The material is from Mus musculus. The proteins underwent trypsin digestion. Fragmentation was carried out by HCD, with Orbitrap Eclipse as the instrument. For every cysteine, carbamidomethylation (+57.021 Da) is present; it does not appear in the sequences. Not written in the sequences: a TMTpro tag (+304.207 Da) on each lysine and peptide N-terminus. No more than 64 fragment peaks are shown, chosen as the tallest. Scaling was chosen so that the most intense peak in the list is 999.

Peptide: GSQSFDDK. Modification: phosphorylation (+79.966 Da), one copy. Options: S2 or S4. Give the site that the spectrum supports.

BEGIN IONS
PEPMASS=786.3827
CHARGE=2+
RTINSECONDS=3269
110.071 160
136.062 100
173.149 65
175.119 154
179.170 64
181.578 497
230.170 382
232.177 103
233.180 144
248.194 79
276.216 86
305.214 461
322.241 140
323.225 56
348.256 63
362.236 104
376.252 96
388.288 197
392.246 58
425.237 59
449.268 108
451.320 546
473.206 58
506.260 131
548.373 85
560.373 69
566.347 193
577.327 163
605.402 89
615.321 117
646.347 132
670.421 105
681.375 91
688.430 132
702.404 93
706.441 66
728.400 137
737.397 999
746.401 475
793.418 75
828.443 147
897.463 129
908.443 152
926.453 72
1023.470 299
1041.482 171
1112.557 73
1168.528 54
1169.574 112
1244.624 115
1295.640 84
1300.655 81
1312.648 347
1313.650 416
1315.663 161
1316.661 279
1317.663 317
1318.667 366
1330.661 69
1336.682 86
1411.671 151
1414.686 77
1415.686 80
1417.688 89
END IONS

It is on S4, making the peptide GSQS(ph)FDDK. Fits S4, not S2: b2 at 449.268 and b3 at 577.327.

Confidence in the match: almost certain, 99%
Annotated peaks: 305.21 is tag ion, 362.24 is b1, 449.27 is b2, 451.32 is y1, 566.35 is y2, 577.33 is b3, 646.35 is b4-H3PO4, 681.38 is y3, 737.40 is prec-H3PO4++, 793.42 is b5-H3PO4, 828.44 is y4, 897.46 is y5-H3PO4, 908.44 is b6-H3PO4, 1023.47 is b7-H3PO4, 1112.56 is y7-H3PO4